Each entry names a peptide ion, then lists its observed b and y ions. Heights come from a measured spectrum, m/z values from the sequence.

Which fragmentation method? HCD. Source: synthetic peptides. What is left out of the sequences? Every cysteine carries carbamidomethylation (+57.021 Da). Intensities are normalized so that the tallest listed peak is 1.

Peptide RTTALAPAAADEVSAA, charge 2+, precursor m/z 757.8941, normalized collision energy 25
161.092: 0.12 = y2+
248.124: 0.21 = y3+
347.193: 0.06 = y4+
427.248: 0.12 = b9++
462.767: 0.19 = b10++
520.280: 0.28 = b11++
584.801: 0.97 = b12++
614.362: 1.00 = b6+
634.336: 0.33 = b13++
677.852: 0.36 = b14++
713.370: 0.29 = b15++
782.452: 0.18 = b8+
853.489: 0.31 = b9+
901.426: 0.26 = y10+
924.526: 0.32 = b10+
1039.553: 0.17 = b11+
1168.596: 0.46 = b12+
1267.664: 0.35 = b13+

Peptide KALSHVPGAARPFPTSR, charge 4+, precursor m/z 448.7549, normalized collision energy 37
175.119: 0.11 = y1+
262.151: 0.01 = y2+
269.161: 0.11 = b5++
313.223: 0.02 = b3+
386.212: 0.07 = y11+++
400.255: 0.03 = b4+
460.251: 0.07 = y4+
466.259: 0.02 = y8++
501.778: 0.06 = y9++
530.288: 0.47 = y10++
537.314: 0.28 = b5+
578.815: 1.00 = y11++
607.320: 0.01 = y5+
628.349: 0.05 = y12++
636.383: 0.02 = b6+
704.373: 0.21 = y6+

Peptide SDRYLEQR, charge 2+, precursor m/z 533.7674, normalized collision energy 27
175.119: 0.27 = y1+
203.066: 0.05 = b2+
303.178: 0.90 = y2+
359.167: 0.10 = b3+
432.220: 0.08 = y3+
432.738: 1.00 = y6++
545.304: 0.11 = y4+
635.315: 0.11 = b5+
708.367: 0.21 = y5+
764.357: 0.94 = b6+
892.416: 0.20 = b7+

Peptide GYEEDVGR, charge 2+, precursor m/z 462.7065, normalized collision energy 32
175.119: 0.09 = y1+
221.092: 0.30 = b2+
232.140: 0.29 = y2+
331.209: 0.55 = y3+
350.135: 0.03 = b3+
446.236: 0.36 = y4+
575.278: 0.57 = y5+
704.321: 1.00 = y6+

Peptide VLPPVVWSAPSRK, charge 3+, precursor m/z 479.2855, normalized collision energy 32
147.113: 0.06 = y1+
213.160: 0.13 = b2+
244.153: 0.17 = y4++
279.672: 0.03 = y5++
390.246: 0.04 = y3+
416.227: 0.02 = y7++
465.761: 0.03 = y8++
487.299: 0.43 = y4+
558.336: 0.09 = y5+
563.822: 0.23 = y10++
612.348: 1.00 = y11++
645.368: 0.17 = y6+
831.447: 0.20 = y7+
930.516: 0.12 = y8+
1029.584: 0.04 = y9+
1126.637: 0.05 = y10+

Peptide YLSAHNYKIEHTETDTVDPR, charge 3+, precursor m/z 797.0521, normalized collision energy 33
175.119: 0.07 = y1+
272.172: 1.00 = y2+
277.155: 0.03 = b2+
364.187: 0.01 = b3+
572.283: 0.02 = b5+
587.315: 0.01 = y5+
678.838: 0.03 = b11++
686.326: 0.02 = b6+
793.884: 0.01 = b13++
803.389: 0.02 = y7+
849.389: 0.01 = b7+
901.921: 0.03 = b15++
932.432: 0.03 = y8+
952.445: 0.01 = b16++
977.484: 0.01 = b8+
977.966: 0.02 = y16++
1033.480: 0.02 = y9+
1059.492: 0.14 = b18++
1219.611: 0.01 = b10+

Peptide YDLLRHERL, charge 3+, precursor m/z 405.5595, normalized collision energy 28
279.098: 0.04 = b2+
288.203: 0.02 = y2+
355.706: 0.05 = y5++
412.248: 0.19 = y6++
417.246: 0.02 = y3+
468.791: 0.44 = y7++
526.304: 1.00 = y8++
554.305: 0.03 = y4+

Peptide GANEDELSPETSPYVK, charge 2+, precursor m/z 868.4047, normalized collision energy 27
129.066: 0.03 = b2+
147.113: 0.06 = y1+
243.109: 0.08 = b3+
246.181: 0.04 = y2+
372.151: 0.08 = b4+
409.245: 0.01 = y3+
487.178: 0.07 = b5+
506.297: 0.28 = y4+
593.329: 0.11 = y5+
616.221: 0.10 = b6+
694.377: 0.08 = y6+
729.305: 0.12 = b7+
816.337: 0.13 = b8+
823.420: 0.03 = y7+
920.472: 1.00 = y8+
1007.504: 0.80 = y9+
1120.589: 0.27 = y10+
1230.512: 0.01 = b12+
1249.631: 0.12 = y11+
1364.658: 0.15 = y12+
1493.701: 0.04 = y13+

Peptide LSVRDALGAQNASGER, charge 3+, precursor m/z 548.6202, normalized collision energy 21
175.119: 0.05 = y1+
201.123: 0.05 = b2+
304.162: 0.02 = y2+
317.151: 0.10 = y6++
321.682: 0.02 = b6++
361.183: 0.22 = y3+
378.224: 0.07 = b7++
381.180: 0.24 = y7++
406.735: 0.11 = b8++
416.699: 0.10 = y8++
442.253: 0.24 = b9++
445.210: 0.10 = y9++
448.215: 0.85 = y4+
456.293: 0.01 = b4+
501.752: 0.03 = y10++
506.283: 0.52 = b10++
519.252: 0.57 = y5+
537.270: 0.15 = y11++
563.304: 0.49 = b11++
598.823: 0.52 = b12++
633.295: 1.00 = y6+
642.357: 0.26 = b6+
672.834: 0.03 = y13++
722.369: 0.11 = y14++
755.441: 0.43 = b7+
761.354: 0.34 = y7+
765.885: 0.09 = y15++
812.462: 0.33 = b8+
832.391: 0.01 = y8+
883.500: 0.52 = b9+
889.412: 0.14 = y9+
1011.558: 0.15 = b10+